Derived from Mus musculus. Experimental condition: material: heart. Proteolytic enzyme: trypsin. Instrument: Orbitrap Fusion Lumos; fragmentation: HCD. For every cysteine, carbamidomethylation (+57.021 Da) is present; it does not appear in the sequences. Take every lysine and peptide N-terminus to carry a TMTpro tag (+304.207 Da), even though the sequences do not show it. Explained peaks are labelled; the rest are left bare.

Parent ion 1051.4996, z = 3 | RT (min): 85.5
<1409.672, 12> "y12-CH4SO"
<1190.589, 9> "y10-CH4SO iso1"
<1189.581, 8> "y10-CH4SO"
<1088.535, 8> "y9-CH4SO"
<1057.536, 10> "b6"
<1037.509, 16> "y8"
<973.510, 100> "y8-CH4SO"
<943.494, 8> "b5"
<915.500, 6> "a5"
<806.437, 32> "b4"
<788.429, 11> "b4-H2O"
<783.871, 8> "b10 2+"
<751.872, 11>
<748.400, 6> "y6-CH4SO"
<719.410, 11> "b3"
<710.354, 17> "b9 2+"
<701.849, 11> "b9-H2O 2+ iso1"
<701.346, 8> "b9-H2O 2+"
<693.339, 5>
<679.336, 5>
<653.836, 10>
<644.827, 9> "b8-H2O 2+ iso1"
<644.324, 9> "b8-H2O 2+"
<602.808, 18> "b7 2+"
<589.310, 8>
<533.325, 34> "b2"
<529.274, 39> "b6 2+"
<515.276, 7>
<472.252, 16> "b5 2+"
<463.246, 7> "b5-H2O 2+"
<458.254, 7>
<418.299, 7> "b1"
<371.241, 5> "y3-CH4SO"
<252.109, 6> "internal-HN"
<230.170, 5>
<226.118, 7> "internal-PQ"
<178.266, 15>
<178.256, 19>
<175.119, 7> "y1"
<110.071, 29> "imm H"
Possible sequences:
1. LDWSHNFTNM[+15.9949]LGYTDPQFTELM[+15.9949]R, probability 99%
Theoretical neutral mass: 3151.4704 Da; Matched intensity: 84%; Precursor neutral mass: 3151.477 Da; Residues whose order the peaks leave open: T8-N9, L11-D15, P16-M22